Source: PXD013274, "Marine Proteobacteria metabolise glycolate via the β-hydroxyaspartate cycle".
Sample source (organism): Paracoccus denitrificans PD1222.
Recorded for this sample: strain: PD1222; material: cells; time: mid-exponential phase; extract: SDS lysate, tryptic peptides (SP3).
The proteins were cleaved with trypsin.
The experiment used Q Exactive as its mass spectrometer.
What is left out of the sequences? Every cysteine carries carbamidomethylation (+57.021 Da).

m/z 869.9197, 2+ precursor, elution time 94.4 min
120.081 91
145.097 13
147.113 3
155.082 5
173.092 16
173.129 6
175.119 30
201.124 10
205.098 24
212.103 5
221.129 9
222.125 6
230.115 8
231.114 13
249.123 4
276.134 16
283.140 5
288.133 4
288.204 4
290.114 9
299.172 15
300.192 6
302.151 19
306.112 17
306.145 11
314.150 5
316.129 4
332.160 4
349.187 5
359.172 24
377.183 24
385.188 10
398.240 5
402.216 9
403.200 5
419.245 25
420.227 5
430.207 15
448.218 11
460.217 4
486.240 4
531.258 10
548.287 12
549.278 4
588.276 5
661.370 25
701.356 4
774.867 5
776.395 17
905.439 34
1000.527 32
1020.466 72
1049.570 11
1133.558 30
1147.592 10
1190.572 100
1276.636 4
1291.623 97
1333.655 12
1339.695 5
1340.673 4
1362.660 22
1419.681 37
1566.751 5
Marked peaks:
175.12  y1 +R
288.20  y2 +I
419.25  y3 +M
548.29  y4 +E
661.37  y5 +L
776.40  y6 +D
905.44  y7 +E
1020.47  y8 +D
1133.56  y9 +L
1190.57  y10 +G
1291.62  y11 +T
1362.66  y12 +A
1419.68  y13 +G
1566.75  y14 +F
173.09  b2 +AT
377.18  b4 +FG
448.22  b5 +A
402.22  y3-NH3
774.87  y14-H2O++
155.08  b2-H2O
302.15  b3-H2O
359.17  b4-H2O
430.21  b5-H2O
531.26  b6-H2O
588.28  b7-H2O
701.36  b8-H2O
145.10  a2
349.19  a4
420.23  a5
205.10  int FG
212.10  int GAT-H2O
221.13  int TF-CO
230.12  int GAT
231.11  int TF-H2O
249.12  int TF
276.13  int FGA
288.13  int TFG-H2O
306.15  int TFG
120.08  imm. F
What it could be:
1) ATFGATGLDEDLEMIR, 99%
PTMs: none | Calculated mass: 1737.8244 Da | Bonds covered: 14 of 15 | Organism: Paracoccus denitrificans | Observed mass: 1737.825 Da | Stretches of unproven order: A1-T2